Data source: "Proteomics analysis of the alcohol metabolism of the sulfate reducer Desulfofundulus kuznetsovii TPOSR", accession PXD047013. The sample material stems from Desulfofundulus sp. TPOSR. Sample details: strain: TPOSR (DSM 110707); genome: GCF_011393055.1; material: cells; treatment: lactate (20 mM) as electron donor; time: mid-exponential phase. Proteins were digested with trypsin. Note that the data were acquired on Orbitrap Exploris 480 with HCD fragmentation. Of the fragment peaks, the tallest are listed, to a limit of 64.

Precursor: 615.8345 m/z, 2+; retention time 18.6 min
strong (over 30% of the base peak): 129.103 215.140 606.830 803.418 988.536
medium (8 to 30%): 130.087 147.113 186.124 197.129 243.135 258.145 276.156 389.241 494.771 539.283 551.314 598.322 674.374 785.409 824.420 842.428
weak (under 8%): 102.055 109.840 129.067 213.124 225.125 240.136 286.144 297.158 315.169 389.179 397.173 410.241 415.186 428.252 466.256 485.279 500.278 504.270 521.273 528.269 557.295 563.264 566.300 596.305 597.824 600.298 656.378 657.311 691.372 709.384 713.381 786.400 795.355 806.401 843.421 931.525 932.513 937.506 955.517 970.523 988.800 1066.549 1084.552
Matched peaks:
606.830  parent-18(2+)
988.536  y9
215.140  a2
803.418  y7
129.103  y1-18
494.771  y9(2+)
186.124  internal GK
147.113  y1
674.374  y6
389.241  y3
824.420  b8-18
842.428  b8
551.314  y10(2+)
130.087  y1-17
258.145  y2-18
243.135  b2
539.283  b5-18
276.156  y2
785.409  y7-18
225.125  b2-18
504.270  y4
102.055  a1
1084.552  b10
466.256  y8(2+)
557.295  b5
937.506  b9-18
955.517  b9
970.523  y9-18
1066.549  b10-18
410.241  b4-18
428.252  b4
709.384  b7-18
315.169  internal GKE
415.186  internal EGLD
596.305  b6-18
297.158  internal GKE-18
Hits: {"EIGKEGLDLEK": "99%"}
Modifications: none
Monoisotopic mass: 1229.6503 Da
Precursor error: +3.3 ppm
Matched intensity: 86%
Bonds covered: 9 of 10
Observed mass: 1229.654 Da
Order taken from the database: G6-L7